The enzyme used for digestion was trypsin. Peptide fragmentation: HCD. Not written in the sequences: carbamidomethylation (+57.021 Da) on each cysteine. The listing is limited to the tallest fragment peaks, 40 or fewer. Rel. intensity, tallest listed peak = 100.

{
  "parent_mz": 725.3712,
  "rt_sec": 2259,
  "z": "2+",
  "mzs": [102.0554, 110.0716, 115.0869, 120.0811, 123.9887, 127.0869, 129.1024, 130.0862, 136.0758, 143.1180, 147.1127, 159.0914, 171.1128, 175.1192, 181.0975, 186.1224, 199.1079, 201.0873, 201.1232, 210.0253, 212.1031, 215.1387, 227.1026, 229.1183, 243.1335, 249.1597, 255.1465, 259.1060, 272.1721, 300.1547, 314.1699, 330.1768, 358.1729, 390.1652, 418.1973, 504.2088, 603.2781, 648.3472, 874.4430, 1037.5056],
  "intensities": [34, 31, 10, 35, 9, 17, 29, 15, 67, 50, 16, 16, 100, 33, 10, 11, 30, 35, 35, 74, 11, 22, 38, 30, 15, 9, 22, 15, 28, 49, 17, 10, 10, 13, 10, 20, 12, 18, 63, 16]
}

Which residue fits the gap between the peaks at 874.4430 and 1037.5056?
The difference is 163.0626, which corresponds to tyrosine (Y), residue mass 163.0633.

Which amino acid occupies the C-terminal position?
It is arginine (R).

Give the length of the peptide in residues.
Number of residues: 12.

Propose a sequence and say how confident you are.
VAELYPEYNVPR
Match confidence: near certain, 99%
Close rivals: -

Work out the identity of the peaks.
y_1 at 175.1192, y_2 at 272.1721, y_5 at 648.3472, y_7 at 874.4430, y_8 at 1037.5056, b_2 at 171.1128, b_3 at 300.1547, y_2-NH3 at 255.1465, a_2 at 143.1180, internal PE-CO at 199.1079, internal AE at 201.0873, internal EL-CO at 215.1387, internal PE at 227.1026, internal EL at 243.1335, internal AEL at 314.1699, internal YPE at 390.1652, internal PEYN at 504.2088, internal PEYNV at 603.2781, imm. E at 102.0554, imm. Y at 136.0758

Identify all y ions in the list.
y1, y2, y5, y7 and y8.

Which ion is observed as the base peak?
At m/z 171.1128 the ion is b_2, which denotes the first 2 residues (VA), charge 1+.